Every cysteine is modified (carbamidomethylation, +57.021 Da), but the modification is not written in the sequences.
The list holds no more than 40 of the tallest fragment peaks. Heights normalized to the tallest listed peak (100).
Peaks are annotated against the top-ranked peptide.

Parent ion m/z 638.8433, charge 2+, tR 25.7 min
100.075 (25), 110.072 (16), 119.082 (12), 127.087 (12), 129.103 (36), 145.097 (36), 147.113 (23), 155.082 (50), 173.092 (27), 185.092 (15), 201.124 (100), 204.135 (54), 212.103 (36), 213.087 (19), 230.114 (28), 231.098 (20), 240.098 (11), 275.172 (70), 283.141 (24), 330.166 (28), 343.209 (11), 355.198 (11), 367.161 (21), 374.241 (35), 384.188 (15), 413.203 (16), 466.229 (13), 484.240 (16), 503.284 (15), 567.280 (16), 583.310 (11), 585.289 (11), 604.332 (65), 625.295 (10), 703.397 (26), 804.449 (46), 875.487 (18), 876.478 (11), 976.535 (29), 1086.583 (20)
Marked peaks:
- 147.113: y1+
- 204.135: y2+
- 275.172: y3+
- 374.241: y4+
- 503.284: y5+
- 604.332: y6+
- 703.397: y7+
- 804.449: y8+
- 875.487: y9+
- 976.535: y10+
- 173.092: b2+
- 129.103: y1-H2O+
- 1086.583: y11-H2O+
- 155.082: b2-H2O+
- 283.141: b3-H2O+
- 384.188: b4-H2O+
- 145.097: a2+
- 201.124: int(TV)
- 212.103: int(TQ-H2O)
- 213.087: int(TE-H2O)
- 230.114: int(TQ)
- 231.098: int(TE)
- 330.166: int(VTE)
Peptide call: ATQTATVTEVAGK
P(correct): 99%
Other contenders: none in contention
Formula: C53H93N15O21
Calculated mass: 1275.6670 Da
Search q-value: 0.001
Stretches of unproven order: A1-T2

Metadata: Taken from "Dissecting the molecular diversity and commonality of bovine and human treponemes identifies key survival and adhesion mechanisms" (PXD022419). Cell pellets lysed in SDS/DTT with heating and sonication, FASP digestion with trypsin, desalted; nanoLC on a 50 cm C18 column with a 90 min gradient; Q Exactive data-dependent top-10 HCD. Conditions of this sample: material: cell pellet. The digestion used trypsin. MS instrument: Q Exactive.